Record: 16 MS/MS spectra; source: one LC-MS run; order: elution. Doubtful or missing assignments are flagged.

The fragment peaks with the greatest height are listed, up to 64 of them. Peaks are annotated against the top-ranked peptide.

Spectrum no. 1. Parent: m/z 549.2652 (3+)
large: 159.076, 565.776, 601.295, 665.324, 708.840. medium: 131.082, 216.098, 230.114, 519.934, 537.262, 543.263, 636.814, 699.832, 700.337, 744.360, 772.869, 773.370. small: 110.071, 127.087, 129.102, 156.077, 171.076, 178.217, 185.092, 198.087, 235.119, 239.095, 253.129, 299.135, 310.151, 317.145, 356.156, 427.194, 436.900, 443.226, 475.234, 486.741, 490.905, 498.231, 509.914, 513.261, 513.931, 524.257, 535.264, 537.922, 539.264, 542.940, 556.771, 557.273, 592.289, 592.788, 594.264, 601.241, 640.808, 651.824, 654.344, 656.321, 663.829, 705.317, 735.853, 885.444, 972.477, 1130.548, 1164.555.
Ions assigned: {"230.11": "y2 +PN", "443.23": "y5 +AAA", "601.30": "y7 +SA", "885.44": "y11", "972.48": "y12 +S", "1130.55": "y14 +SA", "159.08": "b2 +AS", "216.10": "b3 +G", "198.09": "b3-H2O", "498.23": "b7-H2O", "131.08": "a2", "543.26": "precursor-H2O+++", "317.15": "internal-AASS"}
Putative peptide: ASGAAASSASAAAASAAAAPN (70%) or anything else (30%)

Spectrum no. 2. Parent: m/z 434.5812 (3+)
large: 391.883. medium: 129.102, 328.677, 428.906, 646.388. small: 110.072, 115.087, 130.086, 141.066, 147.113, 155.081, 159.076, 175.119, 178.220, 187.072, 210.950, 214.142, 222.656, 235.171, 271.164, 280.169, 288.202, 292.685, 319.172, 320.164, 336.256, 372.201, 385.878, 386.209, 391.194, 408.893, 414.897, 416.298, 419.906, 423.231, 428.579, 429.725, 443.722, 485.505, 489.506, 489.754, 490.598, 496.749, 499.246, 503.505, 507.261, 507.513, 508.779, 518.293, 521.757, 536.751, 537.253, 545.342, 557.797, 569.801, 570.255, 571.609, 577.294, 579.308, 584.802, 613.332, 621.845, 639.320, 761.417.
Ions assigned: {"147.11": "y1 +K", "416.30": "y3 +LR", "545.34": "y4 +E", "646.39": "y5 +T", "761.42": "y6 +D", "271.16": "b4++", "328.68": "b5++ +D", "443.72": "b7++ +TE", "129.10": "y1-H2O", "130.09": "y1-NH3", "639.32": "b5-NH3", "320.16": "b5-NH3++", "569.80": "b9-NH3++", "428.58": "precursor-H2O+++", "428.91": "precursor-NH3+++"}
Putative peptide: RLRDDTELRK (95%)

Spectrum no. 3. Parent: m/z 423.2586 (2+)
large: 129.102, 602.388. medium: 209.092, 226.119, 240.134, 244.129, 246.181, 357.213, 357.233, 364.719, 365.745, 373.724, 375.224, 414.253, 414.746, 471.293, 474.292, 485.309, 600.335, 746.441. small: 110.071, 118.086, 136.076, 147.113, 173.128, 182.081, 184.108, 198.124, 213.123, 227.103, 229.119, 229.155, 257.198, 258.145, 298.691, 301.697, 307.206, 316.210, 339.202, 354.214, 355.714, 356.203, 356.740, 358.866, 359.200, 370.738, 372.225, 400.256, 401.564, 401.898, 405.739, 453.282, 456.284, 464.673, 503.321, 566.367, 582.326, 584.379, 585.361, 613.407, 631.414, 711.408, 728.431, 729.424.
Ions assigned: {"118.09": "y1 +V", "246.18": "y2 +K", "375.22": "y3 +E", "474.29": "y4 +V", "602.39": "y5 +K", "301.70": "y5++", "365.75": "y6++ +K", "244.13": "b2 +DK", "372.23": "b3 +K", "471.29": "b4 +V", "600.34": "b5 +E", "728.43": "b6 +K", "364.72": "b6++", "229.16": "y2-NH3", "357.21": "y3-H2O", "456.28": "y4-H2O", "584.38": "y5-H2O", "585.36": "y5-NH3", "356.74": "y6-H2O++", "357.23": "y6-NH3++", "226.12": "b2-H2O", "227.10": "b2-NH3", "354.21": "b3-H2O", "453.28": "b4-H2O", "582.33": "b5-H2O", "711.41": "b6-NH3", "355.71": "b6-H2O++", "356.20": "b6-NH3++", "414.25": "precursor-H2O++", "414.75": "precursor-NH3++", "229.12": "internal-VE", "240.13": "internal-EK-H2O", "257.20": "internal-KK", "258.15": "internal-EK", "485.31": "internal-KKVE"}
Putative peptide: DKKVEKV (90%)

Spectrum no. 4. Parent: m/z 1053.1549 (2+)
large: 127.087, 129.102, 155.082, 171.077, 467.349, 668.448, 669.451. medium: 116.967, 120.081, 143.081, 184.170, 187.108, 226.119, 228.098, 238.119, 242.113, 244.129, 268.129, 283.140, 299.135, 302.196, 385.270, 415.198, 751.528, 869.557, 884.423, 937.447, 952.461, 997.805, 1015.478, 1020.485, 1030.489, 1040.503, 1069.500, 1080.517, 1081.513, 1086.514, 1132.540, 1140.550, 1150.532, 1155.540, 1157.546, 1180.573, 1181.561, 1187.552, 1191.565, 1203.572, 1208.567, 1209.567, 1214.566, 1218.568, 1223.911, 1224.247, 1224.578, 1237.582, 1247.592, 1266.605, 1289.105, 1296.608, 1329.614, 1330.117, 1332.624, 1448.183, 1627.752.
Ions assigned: -
Putative peptide: no reliable match

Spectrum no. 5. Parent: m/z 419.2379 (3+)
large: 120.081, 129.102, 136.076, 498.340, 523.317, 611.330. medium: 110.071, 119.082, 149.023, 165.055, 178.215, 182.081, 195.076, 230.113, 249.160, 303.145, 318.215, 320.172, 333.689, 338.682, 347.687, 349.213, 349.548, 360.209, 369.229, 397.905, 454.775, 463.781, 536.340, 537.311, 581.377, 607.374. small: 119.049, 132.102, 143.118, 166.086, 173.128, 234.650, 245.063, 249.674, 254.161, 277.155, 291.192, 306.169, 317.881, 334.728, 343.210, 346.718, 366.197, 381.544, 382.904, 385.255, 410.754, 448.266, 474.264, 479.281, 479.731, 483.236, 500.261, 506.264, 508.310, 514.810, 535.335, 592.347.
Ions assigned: {"132.10": "y1 +I", "498.34": "y4 +PRL", "249.67": "y4++", "320.17": "b2 +YR", "483.24": "b3 +Y", "611.33": "b4 +K", "306.17": "b4++", "506.26": "b7++ +M(+15.99)PR", "581.38": "y5-CH4SO", "303.15": "b2-NH3", "397.91": "precursor-CH4SO+++", "448.27": "internal-RYK", "136.08": "immonium Y"}
Putative peptide: YRYKM(+15.99)PRLI (95%)

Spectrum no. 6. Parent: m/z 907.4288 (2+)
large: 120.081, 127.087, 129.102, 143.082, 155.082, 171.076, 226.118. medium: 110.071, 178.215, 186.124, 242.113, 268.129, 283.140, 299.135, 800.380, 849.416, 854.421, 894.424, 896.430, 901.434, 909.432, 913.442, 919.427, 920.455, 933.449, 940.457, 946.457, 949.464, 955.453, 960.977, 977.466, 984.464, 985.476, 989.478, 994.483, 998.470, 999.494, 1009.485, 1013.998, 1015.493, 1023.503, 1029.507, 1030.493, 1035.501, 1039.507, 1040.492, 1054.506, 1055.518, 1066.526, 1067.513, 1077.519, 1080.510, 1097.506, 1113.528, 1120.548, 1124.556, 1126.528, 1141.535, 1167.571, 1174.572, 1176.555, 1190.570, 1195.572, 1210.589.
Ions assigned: -
Putative peptide: no reliable match

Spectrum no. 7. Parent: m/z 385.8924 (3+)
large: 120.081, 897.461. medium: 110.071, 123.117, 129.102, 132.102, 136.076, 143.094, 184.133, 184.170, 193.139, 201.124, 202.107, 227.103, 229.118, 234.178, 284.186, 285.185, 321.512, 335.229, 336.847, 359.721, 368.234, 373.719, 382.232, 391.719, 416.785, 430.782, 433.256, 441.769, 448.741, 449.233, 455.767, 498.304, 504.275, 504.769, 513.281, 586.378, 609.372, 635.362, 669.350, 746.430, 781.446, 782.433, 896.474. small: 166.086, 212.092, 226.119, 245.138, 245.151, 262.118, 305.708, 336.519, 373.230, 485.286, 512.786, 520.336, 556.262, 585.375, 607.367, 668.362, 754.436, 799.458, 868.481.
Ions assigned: -
Putative peptide: no peptide assigned

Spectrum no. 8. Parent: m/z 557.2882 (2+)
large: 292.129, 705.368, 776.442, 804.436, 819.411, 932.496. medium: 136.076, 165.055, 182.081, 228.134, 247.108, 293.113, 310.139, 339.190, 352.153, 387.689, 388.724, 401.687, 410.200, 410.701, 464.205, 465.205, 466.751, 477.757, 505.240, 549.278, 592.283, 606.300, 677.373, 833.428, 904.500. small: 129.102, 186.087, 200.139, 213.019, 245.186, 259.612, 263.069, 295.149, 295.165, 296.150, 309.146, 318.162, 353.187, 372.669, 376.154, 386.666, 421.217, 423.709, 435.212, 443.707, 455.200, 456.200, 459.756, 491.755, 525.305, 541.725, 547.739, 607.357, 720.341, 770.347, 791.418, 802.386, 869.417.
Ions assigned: {"182.08": "y1 +Y", "295.17": "y2 +L", "421.22": "b3 +TRY", "549.28": "b4 +Q", "606.30": "b5 +G", "705.37": "b6 +V", "353.19": "b6++", "819.41": "b7 +N", "932.50": "b8 +L", "466.75": "b8++", "802.39": "b7-NH3", "677.37": "a6", "791.42": "a7", "904.50": "a8", "136.08": "immonium Y"}
Putative peptide: TRYQGVNLY (95%)

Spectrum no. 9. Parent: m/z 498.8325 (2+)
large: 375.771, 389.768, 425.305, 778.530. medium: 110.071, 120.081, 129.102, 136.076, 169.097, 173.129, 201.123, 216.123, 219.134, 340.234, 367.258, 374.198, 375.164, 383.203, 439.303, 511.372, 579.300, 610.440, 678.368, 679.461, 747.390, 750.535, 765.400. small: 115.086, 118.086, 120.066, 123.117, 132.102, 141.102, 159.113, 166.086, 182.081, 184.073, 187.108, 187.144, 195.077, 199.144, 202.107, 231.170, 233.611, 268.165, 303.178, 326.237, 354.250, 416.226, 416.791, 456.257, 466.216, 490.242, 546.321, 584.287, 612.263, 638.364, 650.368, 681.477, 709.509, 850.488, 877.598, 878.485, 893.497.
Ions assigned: {"120.07": "y1 +T", "219.13": "y2 +V", "511.37": "b4", "679.46": "b6 +PA", "340.23": "b6++", "778.53": "b7 +V", "389.77": "b7++", "877.60": "b8 +V", "439.30": "b8++", "201.12": "y2-H2O", "750.54": "a7", "268.17": "internal-PAV"}
Putative peptide: RLKLPAVVT (75%) or anything else (25%)

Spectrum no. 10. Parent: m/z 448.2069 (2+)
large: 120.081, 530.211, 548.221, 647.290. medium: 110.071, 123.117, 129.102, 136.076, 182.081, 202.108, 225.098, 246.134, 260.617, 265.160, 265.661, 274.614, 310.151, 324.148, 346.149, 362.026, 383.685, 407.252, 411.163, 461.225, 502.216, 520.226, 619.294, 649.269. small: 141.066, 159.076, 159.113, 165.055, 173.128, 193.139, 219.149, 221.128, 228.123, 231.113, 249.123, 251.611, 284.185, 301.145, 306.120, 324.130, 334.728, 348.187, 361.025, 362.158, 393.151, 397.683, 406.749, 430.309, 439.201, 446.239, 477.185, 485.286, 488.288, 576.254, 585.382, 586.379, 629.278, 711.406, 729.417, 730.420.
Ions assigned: -
Putative peptide: no peptide assigned

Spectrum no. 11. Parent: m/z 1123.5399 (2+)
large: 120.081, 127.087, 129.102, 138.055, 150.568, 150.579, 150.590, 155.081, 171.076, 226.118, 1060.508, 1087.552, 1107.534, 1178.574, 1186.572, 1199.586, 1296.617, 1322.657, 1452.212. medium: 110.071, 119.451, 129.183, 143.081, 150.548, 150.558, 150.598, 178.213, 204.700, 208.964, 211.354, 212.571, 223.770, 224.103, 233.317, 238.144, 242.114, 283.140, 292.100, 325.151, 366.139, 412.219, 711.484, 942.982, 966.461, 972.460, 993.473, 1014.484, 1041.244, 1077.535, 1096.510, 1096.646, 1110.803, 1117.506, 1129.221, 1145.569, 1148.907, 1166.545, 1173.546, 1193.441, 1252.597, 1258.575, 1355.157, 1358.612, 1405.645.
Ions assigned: -
Putative peptide: no confident match

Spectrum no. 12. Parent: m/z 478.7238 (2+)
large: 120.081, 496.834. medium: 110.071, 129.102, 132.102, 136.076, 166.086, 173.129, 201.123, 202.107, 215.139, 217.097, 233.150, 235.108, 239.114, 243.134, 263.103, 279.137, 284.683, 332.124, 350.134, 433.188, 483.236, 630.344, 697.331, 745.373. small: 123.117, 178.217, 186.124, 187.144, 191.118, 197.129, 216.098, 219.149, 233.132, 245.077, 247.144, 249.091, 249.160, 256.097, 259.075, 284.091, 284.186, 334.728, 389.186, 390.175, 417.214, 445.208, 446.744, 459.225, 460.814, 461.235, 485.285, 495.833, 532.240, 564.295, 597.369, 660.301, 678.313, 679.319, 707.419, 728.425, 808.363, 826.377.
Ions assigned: {"132.10": "y1 +L", "279.14": "y2 +M(+15.99)", "263.10": "b2 +FD", "350.13": "b3 +S", "678.31": "b6 +LSQ", "215.14": "y2-CH4SO", "389.19": "y3-H2O", "630.34": "y6-CH4SO", "745.37": "y7-CH4SO", "332.12": "b3-H2O", "445.21": "b4-H2O", "532.24": "b5-H2O", "660.30": "b6-H2O", "235.11": "a2", "120.08": "immonium F"}
Putative peptide: FDSLSQM(+15.99)L (85%) or anything else (15%)

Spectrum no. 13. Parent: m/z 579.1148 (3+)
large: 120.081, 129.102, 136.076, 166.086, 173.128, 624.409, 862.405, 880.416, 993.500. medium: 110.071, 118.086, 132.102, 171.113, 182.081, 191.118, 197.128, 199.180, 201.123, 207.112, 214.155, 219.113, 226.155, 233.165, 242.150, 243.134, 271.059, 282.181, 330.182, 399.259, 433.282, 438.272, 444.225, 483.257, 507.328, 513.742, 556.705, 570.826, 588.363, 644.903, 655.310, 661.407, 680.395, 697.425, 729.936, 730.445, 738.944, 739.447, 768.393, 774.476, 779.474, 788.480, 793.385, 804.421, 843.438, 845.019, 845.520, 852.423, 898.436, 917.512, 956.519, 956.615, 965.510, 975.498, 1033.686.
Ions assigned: -
Putative peptide: unassigned
Several fragments fit a peptide of similar m/z: SDLSRAYSLF (2+, m/z 579.79): y1 166.09, b7 793.39, y7 843.44, b8 880.42, y8 956.52, b9 993.50

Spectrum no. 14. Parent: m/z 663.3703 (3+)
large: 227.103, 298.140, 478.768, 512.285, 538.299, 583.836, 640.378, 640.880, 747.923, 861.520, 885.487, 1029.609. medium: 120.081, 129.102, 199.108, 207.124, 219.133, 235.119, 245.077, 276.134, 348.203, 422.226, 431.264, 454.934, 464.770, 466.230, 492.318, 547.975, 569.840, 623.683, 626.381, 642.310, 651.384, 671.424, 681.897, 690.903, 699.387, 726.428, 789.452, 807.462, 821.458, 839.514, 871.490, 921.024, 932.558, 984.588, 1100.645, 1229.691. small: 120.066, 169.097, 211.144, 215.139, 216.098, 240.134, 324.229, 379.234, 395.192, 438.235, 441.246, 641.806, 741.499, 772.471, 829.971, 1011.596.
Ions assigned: -
Putative peptide: none found

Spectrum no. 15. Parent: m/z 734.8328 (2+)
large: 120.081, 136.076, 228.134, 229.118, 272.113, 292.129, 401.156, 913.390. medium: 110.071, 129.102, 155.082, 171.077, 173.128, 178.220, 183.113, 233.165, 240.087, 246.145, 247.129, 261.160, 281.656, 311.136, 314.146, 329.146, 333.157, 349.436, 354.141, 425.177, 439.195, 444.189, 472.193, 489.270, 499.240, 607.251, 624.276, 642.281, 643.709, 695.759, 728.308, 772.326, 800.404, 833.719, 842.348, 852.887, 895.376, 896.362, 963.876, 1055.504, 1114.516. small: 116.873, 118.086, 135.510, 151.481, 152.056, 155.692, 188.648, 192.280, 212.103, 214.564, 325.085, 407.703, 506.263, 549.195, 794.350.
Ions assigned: -
Putative peptide: no reliable match

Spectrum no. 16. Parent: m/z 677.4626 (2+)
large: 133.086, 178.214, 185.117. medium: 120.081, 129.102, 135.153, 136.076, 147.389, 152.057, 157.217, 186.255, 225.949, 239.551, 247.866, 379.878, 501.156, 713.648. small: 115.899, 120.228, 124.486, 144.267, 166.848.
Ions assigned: -
Putative peptide: unassigned

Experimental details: The specimen is from Homo sapiens. Conditions of this sample: extract: HLA-I bound peptides (immunoprecipitation). The experiment did not involve protease digestion of the sample. Instrument: Orbitrap Fusion Lumos, HCD.